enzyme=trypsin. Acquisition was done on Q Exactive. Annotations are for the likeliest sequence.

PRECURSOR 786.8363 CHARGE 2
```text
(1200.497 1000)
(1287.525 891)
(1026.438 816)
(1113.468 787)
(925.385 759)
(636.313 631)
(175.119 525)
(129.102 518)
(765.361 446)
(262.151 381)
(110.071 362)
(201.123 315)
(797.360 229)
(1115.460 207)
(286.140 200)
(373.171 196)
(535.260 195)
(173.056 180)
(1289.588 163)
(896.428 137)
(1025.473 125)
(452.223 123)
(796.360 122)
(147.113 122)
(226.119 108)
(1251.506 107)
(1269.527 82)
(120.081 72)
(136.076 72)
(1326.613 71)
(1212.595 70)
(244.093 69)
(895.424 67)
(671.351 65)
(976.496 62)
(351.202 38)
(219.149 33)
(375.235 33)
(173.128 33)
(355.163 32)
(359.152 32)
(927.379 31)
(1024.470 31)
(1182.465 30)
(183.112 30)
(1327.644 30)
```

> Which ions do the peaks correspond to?
- 175.119: y1+ +R
- 262.151: y2+ +S
- 375.235: y3+ +I
- 535.260: y4+ +C(+57.02)
- 636.313: y5+ +T
- 765.361: y6+ +E
- 925.385: y7+ +C(+57.02)
- 1026.438: y8+ +T
- 1113.468: y9+ +S
- 1200.497: y10+ +S
- 1287.525: y11+ +S
- 173.056: b2+ +GD
- 286.140: b3+ +I
- 373.171: b4+ +S
- 1269.527: y11-H2O+
- 355.163: b4-H2O+
- 173.128: int(IS-CO)
- 183.112: int(IS-H2O)
- 201.123: int(IS)

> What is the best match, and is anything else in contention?
GDISSSTC(+57.02)ETC(+57.02)ISR
Reliability: 0.99

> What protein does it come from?
Cysteine-rich repeat secretory protein 1 (CRRSP1, Q9SYB1), residues 87 to 100 (not unique: other genes encoding it, 4).

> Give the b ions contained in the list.
b2, b3 and b4.

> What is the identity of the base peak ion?
m/z 1200.497 corresponds to y10+, i.e. the last 10 residues (SSTCETCISR), charge 1+.